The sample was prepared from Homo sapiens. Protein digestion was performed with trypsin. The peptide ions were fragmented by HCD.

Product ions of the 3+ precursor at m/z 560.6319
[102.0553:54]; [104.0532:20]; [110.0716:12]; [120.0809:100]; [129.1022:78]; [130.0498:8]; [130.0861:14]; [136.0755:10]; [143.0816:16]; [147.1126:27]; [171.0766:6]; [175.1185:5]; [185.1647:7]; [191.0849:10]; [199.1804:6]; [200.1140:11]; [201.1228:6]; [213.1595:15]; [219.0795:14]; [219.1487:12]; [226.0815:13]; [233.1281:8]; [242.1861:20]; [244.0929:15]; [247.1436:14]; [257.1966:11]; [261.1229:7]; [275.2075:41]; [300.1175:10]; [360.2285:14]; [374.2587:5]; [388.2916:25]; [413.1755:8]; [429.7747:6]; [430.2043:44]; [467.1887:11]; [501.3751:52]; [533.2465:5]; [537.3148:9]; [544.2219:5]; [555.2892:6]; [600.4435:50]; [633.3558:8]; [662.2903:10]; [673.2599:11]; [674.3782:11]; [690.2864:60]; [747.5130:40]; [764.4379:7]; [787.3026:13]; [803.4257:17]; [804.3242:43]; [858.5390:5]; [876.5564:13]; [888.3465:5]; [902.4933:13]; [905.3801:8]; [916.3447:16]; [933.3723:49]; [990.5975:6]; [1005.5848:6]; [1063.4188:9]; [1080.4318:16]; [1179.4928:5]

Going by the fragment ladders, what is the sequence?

From precursor m/z 560.6319 and charge 3+, the neutral mass comes to 1678.874 Da.

y series, C-terminal end first, starting from the mass of water plus a proton (19.018):
y1 147.1126: +128.0948 = K
y2 275.2075: +128.0949 = K
y3 388.2916: +113.0841 = L/I
y4 501.3751: +113.0835 = L/I
y5 600.4435: +99.0684 = V
y6 747.5130: +147.0695 = F
y7 876.5564: +129.0434 = E
y8 990.5975: +114.0411 = N
End of the y ladder to MH+: 689.28 = unidentified residues

We read the b series from the N-terminus, starting from a proton (1.007):
b 200.1140: +199.1067 = possibly A + Q
b 430.2043: +230.0903 = possibly E + T, or M + V
b 690.2864: +260.0821 = possibly E + M
b 804.3242: +114.0378 = N
b 933.3723: +129.0481 = E
b 1080.4318: +147.0595 = F

Sequence with mass gaps: (199.1067 Da)(230.0903 Da)(260.0821 Da)NEFVLLKK. Each L may be isoleucine.

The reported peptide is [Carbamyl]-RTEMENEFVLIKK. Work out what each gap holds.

199.1067 = [Carbamyl]-R (calculated 199.107)
230.0903 = TE (calculated 230.090)
260.0821 = ME (calculated 260.083)
Calculated mass 1678.871 Da; observed 1678.874 Da.

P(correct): 0.99
Fragment matches:
102.0553 E immonium
104.0532 M immonium
120.0809 F immonium
129.1022 y1-H2O
130.0861 y1-NH3
147.1126 y1
185.1647 internal VL-CO
200.1140 b1
213.1595 internal VL
219.1487 internal FV-CO
226.0815 internal EN-H2O
242.1861 internal IK
244.0929 internal EN
247.1436 internal FV
257.1966 y2-H2O
275.2075 y2
360.2285 internal FVL
374.2587 y6++
388.2916 y3
413.1755 b3-NH3
429.7747 y7-H2O++
430.2043 b3
467.1887 b7++
501.3751 y4
544.2219 b4-NH3
600.4435 y5
662.2903 a5
673.2599 b5-NH3
690.2864 b5
747.5130 y6
787.3026 b6-NH3
804.3242 b6
858.5390 y7-H2O
876.5564 y7
905.3801 a7
916.3447 b7-NH3
933.3723 b7
990.5975 y8
1063.4188 b8-NH3
1080.4318 b8